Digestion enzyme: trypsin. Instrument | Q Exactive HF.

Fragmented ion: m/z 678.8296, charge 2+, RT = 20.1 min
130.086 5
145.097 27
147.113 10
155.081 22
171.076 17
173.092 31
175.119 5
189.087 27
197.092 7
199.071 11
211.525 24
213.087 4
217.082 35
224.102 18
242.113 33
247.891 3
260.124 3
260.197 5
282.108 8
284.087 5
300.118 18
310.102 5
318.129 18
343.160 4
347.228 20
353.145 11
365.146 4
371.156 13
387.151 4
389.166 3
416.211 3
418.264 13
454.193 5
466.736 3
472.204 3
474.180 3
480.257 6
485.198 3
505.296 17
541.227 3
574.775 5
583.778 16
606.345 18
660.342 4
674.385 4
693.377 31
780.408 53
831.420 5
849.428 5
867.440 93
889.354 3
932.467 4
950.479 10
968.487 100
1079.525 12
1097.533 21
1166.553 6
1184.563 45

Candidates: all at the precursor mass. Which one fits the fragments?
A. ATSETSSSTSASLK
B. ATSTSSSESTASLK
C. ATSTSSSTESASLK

A (ATSETSSSTSASLK). How many b and y ions does each candidate match? 15 for A, 9 for B and 9 for C.

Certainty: confident
What each peak is: 130.09 (y1-NH3); 145.10 (a2); 147.11 (y1); 155.08 (b2-H2O); 171.08 (internal TS-H2O); 173.09 (b2); 189.09 (internal TS); 199.07 (internal SE-H2O); 217.08 (internal SE); 242.11 (b3-H2O); 260.12 (b3); 260.20 (y2); 300.12 (internal TSE-H2O); 318.13 (internal TSE); 347.23 (y3); 371.16 (b4-H2O); 389.17 (b4); 418.26 (y4); 472.20 (b5-H2O); 505.30 (y5); 583.78 (y12-H2O²⁺); 606.35 (y6); 693.38 (y7); 780.41 (y8); 849.43 (y9-H2O); 867.44 (y9); 950.48 (y10-H2O); 968.49 (y10); 1079.53 (y11-H2O); 1097.53 (y11); 1166.55 (y12-H2O); 1184.56 (y12)